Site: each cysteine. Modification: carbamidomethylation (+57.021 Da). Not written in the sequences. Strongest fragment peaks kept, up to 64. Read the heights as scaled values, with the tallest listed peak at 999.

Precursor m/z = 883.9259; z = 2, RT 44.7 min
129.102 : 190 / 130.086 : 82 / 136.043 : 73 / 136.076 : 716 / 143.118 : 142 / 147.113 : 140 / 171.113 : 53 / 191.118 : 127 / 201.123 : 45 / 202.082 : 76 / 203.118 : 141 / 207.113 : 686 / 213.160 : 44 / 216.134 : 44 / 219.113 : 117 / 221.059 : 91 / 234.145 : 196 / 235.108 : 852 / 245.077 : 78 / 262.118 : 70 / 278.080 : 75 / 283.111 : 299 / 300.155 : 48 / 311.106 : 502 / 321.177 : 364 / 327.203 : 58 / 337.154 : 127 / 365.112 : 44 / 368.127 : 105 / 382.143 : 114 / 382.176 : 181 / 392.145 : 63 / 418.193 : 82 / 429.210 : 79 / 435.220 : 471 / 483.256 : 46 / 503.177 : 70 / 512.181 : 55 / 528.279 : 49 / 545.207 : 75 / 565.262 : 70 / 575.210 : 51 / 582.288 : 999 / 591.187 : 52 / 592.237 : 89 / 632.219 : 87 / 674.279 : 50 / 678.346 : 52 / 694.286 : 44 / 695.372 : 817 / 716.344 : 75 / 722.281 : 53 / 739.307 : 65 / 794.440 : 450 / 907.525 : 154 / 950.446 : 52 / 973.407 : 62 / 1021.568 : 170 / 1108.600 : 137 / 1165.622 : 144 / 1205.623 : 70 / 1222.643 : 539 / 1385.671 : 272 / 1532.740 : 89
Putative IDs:
  YAFM(diox)GGSNLVIFNSSK (prob. 0.90)
Chemical formula: C79H119N19O25S; Calculated mass: 1765.8345 Da; Matched intensity: 85%; Backbone bonds with an ion: 14 of 15; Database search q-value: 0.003; From protein: Extracellular solute-binding protein family 1 (Cthe_1020, A3DE73); Position in protein: 329-344; Neutral mass: 1765.837 Da; Order not shown by the fragments: Y1-A2
What each peak is:
ion	m/z
y1 +K	147.113
y2 +S	234.145
y3 +S	321.177
y4 +N	435.220
y5 +F	582.288
y6 +I	695.372
y7 +V	794.440
y8 +L	907.525
y9 +N	1021.568
y10 +S	1108.600
y11 +G	1165.622
y12 +G	1222.643
y13 +M(diox)	1385.671
y14 +F	1532.740
b2 +YA	235.108
b3 +F	382.176
b4 +M(diox)	545.207
b9	973.407
y1-18	129.102
y1-17	130.086
y2-18	216.134
y4-17	418.193
y5-17	565.262
y6-17	678.346
y12-17	1205.623
a2	207.113
int(AF-28)	191.118
int(SN)	202.082
int(LV)	213.160
int(AF)	219.113
int(M(diox)G)	221.059
int(FN)	262.118
int(M(diox)GG)	278.080
int(FM(diox)-28)	283.111
int(FM(diox))	311.106
int(NLV)	327.203
int(M(diox)GGS)	365.112
int(FM(diox)G)	368.127
int(AFM(diox))	382.143
Y immonium	136.076

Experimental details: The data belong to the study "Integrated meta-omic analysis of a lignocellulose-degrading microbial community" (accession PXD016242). Recorded for this sample: organism: SEM1b microbial consortium (Ruminiclostridium thermocellum, Coprothermobacter proteolyticus, Methanothermobacter thermautotrophicus and others); material: cells from culture; medium: spruce cellulose medium; time: 23 h. Enzymatic digestion was performed using trypsin. Acquisition details: instrument Q Exactive, fragmentation HCD.